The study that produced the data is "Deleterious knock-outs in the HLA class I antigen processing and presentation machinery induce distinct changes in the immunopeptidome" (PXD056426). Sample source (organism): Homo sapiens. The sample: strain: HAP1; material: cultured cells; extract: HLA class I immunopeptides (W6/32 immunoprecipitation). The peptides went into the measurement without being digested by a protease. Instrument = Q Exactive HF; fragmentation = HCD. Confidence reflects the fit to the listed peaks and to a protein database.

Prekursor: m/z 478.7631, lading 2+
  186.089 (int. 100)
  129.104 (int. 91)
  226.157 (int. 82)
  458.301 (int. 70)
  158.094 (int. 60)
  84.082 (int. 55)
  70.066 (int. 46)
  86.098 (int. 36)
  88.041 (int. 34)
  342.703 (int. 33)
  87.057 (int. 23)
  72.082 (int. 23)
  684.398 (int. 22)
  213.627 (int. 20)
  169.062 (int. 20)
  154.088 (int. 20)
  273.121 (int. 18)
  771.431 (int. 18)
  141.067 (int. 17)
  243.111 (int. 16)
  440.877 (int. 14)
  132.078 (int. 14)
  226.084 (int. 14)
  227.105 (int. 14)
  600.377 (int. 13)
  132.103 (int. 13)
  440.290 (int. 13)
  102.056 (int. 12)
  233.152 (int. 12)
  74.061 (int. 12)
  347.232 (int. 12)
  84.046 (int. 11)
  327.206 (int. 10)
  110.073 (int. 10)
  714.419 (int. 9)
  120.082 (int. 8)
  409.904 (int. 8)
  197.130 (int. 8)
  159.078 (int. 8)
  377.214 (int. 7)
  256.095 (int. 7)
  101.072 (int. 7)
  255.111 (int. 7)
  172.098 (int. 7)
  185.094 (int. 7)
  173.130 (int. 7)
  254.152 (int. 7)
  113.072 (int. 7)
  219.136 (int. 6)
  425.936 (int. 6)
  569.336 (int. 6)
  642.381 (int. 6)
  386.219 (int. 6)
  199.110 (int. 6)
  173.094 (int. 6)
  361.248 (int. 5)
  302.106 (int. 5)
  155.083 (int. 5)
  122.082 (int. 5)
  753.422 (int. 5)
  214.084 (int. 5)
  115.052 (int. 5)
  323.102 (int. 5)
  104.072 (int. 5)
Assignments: imm(P) (70.066); imm(T) (74.061); imm(E-H2O) (84.046); imm(K-NH3) (84.082); imm(L/I) (86.098); a1 (87.057); imm(E) (102.056); y1 (132.103); int. AS-H2O (141.067); a2 (158.094); int. AS (159.078); b2-NH3 (169.062); int. SP (185.094); b2 (186.089); int. PE-CO (199.110); int. PK (226.157); int. PE (227.105); y2 (233.152); b3-H2O (255.111); b3-NH3 (256.095); b3 (273.121); int. PKT (327.206); y6^2+ (342.703); y3 (361.248); y7-H2O^2+ (377.214); y7^2+ (386.219); y4-H2O (440.290); y4 (458.301); y5-H2O (569.336); y6 (684.398); y7-H2O (753.422); y7 (771.431)
Possible identities:
#1 NASPEPKTL (0.99)
Elemental formula: C41H69N11O15 | Theoretical neutral mass: 955.4975 Da | Precursor error: +14.8 ppm | Share of listed intensity explained: 65% | Backbone bonds with an ion: 6 of 8 | Protein's organism: Homo sapiens | Order not fixed by the main ion series: N1-A2, P4-E5